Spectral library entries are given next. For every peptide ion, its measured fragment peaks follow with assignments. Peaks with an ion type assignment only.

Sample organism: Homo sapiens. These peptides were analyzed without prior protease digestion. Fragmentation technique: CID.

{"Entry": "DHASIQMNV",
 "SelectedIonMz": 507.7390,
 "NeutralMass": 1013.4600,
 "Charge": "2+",
 "peakList": {"232.129": [27, "y(2)"], "363.169": [41, "y(3)"], "392.175": [14, "b(7) 2+"], "440.192": [17, "b(8)-H2O 2+"], "440.685": [22, "b(8)-NH3 2+"], "449.197": [96, "b(8) 2+"], "491.228": [22, "y(4)"], "524.246": [21, "b(5)"], "652.309": [100, "b(6)"], "783.345": [78, "b(7)"], "897.388": [32, "b(8)"]}}
Probability: 0.99